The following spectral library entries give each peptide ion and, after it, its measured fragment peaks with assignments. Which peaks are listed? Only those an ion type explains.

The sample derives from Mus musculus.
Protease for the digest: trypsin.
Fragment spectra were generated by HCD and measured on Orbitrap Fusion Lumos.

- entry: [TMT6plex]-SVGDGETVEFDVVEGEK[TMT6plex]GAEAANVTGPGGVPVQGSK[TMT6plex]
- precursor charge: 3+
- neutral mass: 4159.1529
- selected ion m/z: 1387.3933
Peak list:
(844.509, 1000) <y6> / (230.170, 818) <whole tag> / (588.320, 454) <b4> / (520.330, 316) <y3> /
(376.276, 251) <y1> / (648.388, 228) <y4> / (1365.636, 202) <b11> / (317.202, 181) <b1> /
(1103.542, 179) <b9> / (774.384, 169) <b6> / (416.270, 138) <b2> / (875.430, 134) <b7> /
(1212.697, 118) <y11 iso1> / (1211.694, 116) <y11> / (388.276, 115) <a2> / (974.500, 113) <b8> /
(1154.674, 111) <y10> / (463.308, 103) <y2> / (1312.738, 87) <y12> / (1465.704, 83) <b12 iso1> /
(1464.706, 82) <b12> / (631.362, 75) <y4-NH3> / (1000.599, 68) <y8> / (746.388, 66) <a6> /
(473.293, 64) <b3> / (827.485, 61) <y6-NH3> / (1282.637, 53) <b21^2+>
$$$$
Match confidence: 99%

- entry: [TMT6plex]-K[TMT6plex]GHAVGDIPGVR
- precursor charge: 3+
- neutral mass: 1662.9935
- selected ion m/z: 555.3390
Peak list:
(562.335, 1000) <b7^2+> / (541.346, 711) <y5> / (230.170, 637) <whole tag> / (175.119, 296) <y1> /
(391.258, 293) <b3^2+> / (426.777, 233) <b4^2+> / (883.500, 176) <y9> / (411.235, 170) <y4-NH3> /
(618.878, 163) <b8^2+> / (428.262, 162) <y4> / (713.395, 136) <y7> / (812.463, 125) <y8> /
(695.914, 101) <b10^2+> / (1077.579, 100) <y11> / (110.071, 98) <Imm-H> / (476.311, 80) <b5^2+> /
(254.150, 63) <int PGV> / (155.082, 59) <int PG> / (158.092, 57) <y1-NH3> / (322.729, 55) <b2^2+>
$$$$
Match confidence: 99%